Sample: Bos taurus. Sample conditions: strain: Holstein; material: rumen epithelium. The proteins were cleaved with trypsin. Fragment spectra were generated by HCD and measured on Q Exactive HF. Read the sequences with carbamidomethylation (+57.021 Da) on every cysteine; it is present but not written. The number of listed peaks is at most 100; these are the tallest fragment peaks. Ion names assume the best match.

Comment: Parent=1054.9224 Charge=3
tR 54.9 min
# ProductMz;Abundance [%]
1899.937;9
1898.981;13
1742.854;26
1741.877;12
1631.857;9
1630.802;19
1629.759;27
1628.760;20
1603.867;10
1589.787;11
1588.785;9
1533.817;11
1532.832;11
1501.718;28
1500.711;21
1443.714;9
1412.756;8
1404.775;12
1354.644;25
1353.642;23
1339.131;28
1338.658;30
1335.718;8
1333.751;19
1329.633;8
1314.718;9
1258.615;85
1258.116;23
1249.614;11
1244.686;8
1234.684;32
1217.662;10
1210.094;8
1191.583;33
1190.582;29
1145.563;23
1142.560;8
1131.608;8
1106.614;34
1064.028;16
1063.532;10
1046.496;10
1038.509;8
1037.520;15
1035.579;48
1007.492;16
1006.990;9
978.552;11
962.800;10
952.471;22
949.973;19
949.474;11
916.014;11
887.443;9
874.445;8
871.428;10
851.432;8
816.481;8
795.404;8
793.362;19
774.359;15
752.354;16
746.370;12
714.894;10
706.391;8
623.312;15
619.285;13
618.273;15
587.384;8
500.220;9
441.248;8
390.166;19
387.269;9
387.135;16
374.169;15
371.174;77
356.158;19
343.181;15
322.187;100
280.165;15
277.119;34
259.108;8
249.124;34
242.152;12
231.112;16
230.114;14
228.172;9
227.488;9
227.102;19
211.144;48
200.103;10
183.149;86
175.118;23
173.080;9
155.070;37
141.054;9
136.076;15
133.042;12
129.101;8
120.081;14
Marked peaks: Imm-F = 120.081; Imm-Y = 136.076; y1+ = 175.118; y3+ = 387.269; y5+ = 587.384; b15-H2O++ = 714.894; y8+ = 978.552; y9+ = 1035.579; y10+ = 1106.614; b12+ = 1131.608; y11+ = 1234.684; b13+ = 1244.686; y12+ = 1333.751; y13+ = 1404.775; y14+ = 1532.832; y15+ = 1603.867
Interpretation: KIALFGATGNTGLTTLAQAVQAGYEVTVLVR
Chance of being right: 0.90
Modified residues: none
Theoretical neutral mass: 3161.7448 Da
Backbone bonds with an ion: 13 of 30
From protein: Flavin reductase (NADPH) (BLVRB, P52556)
Location: 5-35
Species: Bos taurus
Measured neutral mass: 3161.745 Da
Residues whose order the peaks leave open: K1-G12, T14-L16, Y24-V26, T27-V28, L29-V30
Further peaks fit a co-eluting peptide: EFPICPEYLDGVIQFYHTTVESVDFR, charge 3, m/z 1054.50; its peaks: y2+ = 322.187; b3+ = 374.169; y5+ = 623.312; y6+ = 752.354; y8+ = 952.471; y11+ = 1353.642; y12+ = 1500.711; y13+ = 1628.760